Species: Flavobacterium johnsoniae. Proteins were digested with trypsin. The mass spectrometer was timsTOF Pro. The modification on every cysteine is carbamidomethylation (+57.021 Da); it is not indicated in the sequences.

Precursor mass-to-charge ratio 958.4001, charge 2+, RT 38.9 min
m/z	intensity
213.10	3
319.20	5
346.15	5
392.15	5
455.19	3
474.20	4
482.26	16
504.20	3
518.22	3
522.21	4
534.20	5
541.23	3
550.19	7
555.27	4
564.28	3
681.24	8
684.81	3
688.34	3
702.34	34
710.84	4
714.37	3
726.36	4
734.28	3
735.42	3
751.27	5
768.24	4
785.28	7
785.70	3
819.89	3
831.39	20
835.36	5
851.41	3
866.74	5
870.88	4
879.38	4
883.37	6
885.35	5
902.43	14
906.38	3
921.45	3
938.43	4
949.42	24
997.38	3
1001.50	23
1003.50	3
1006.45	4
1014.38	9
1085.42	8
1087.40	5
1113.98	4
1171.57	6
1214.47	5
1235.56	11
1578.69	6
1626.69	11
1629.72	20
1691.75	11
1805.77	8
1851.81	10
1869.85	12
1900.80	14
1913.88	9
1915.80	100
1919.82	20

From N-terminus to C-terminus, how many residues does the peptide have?
Residue count: 17.

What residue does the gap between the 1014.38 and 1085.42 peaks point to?
The distance between the peaks is 71.04, which fits the residue mass of alanine (A), 71.04.

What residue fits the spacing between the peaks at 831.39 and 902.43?
The step is 71.04; alanine (A) has residue mass 71.04 and matches it.

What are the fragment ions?
319.20,y3
455.19,int GYYA
482.26,y4
681.24,b6
702.34,y6
831.39,y7
879.38,y15^2
902.43,y8
906.38,y16-NH3^2
1001.50,y9
1014.38,b9
1085.42,b10
1171.57,y11-CH4SO
1214.47,b11
1235.56,y11
1626.69,y14
1915.80,prec

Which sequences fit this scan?
SAMMEMSM[Oxidation]VAEGYYATK (confidence 0.98)